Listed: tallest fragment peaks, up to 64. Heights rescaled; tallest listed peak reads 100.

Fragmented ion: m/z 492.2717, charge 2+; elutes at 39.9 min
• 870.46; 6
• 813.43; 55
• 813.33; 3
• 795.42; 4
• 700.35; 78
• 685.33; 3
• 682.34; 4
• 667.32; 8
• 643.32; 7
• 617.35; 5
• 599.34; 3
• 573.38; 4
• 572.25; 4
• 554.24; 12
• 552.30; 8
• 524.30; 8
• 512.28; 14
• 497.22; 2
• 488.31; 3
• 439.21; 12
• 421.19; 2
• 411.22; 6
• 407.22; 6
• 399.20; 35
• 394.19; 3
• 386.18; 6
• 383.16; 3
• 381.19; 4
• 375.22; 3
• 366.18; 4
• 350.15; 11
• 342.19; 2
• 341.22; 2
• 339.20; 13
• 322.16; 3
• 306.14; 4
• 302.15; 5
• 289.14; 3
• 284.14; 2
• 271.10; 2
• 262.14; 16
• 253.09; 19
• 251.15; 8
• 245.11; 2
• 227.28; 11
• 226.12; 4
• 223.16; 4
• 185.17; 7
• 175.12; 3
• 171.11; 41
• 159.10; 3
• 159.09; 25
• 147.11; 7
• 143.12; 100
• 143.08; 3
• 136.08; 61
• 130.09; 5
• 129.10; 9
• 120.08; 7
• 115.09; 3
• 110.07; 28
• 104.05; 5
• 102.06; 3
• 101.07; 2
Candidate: AVIGMLHDK [very strong]
Molecular formula: C43H74N12O12S; Precursor error: +1.9 ppm; Bonds covered: 7 of 8; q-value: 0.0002; Precursor neutral mass: 982.529 Da; Specificity: one end was not made by the enzyme; Order not fixed by the main ion series: A1-V2
Fragment annotation:
• 870.46; 6 "unassigned"
• 813.43; 55 "y7"
• 813.33; 3 "unassigned"
• 795.42; 4 "y7-H2O"
• 700.35; 78 "y6"
• 685.33; 3 "unassigned"
• 682.34; 4 "y6-H2O"
• 667.32; 8 "unassigned"
• 643.32; 7 "y5"
• 617.35; 5 "unassigned"
• 599.34; 3 "unassigned"
• 573.38; 4 "unassigned"
• 572.25; 4 "unassigned"
• 554.24; 12 "unassigned"
• 552.30; 8 "unassigned"
• 524.30; 8 "unassigned"
• 512.28; 14 "y4"
• 497.22; 2 "internal MLHD"
• 488.31; 3 "unassigned"
• 439.21; 12 "internal GMLH"
• 421.19; 2 "unassigned"
• 411.22; 6 "unassigned"
• 407.22; 6 "y7++"
• 399.20; 35 "y3"
• 394.19; 3 "unassigned"
• 386.18; 6 "unassigned"
• 383.16; 3 "unassigned"
• 381.19; 4 "y3-H2O"
• 375.22; 3 "unassigned"
• 366.18; 4 "internal LHD"
• 350.15; 11 "unassigned"
• 342.19; 2 "unassigned"
• 341.22; 2 "b4"
• 339.20; 13 "unassigned"
• 322.16; 3 "unassigned"
• 306.14; 4 "unassigned"
• 302.15; 5 "internal IGM"
• 289.14; 3 "unassigned"
• 284.14; 2 "unassigned"
• 271.10; 2 "unassigned"
• 262.14; 16 "y2"
• 253.09; 19 "internal HD"
• 251.15; 8 "internal LH"
• 245.11; 2 "y2-NH3"
• 227.28; 11 "unassigned"
• 226.12; 4 "unassigned"
• 223.16; 4 "internal LH-CO"
• 185.17; 7 "unassigned"
• 175.12; 3 "unassigned"
• 171.11; 41 "b2"
• 159.10; 3 "unassigned"
• 159.09; 25 "unassigned"
• 147.11; 7 "y1"
• 143.12; 100 "a2"
• 143.08; 3 "unassigned"
• 136.08; 61 "unassigned"
• 130.09; 5 "y1-NH3"
• 129.10; 9 "y1-H2O"
• 120.08; 7 "unassigned"
• 115.09; 3 "unassigned"
• 110.07; 28 "imm. H"
• 104.05; 5 "imm. M"
• 102.06; 3 "unassigned"
• 101.07; 2 "unassigned"

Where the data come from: Protein cleavage by trypsin. For these spectra the fragmentation method was HCD.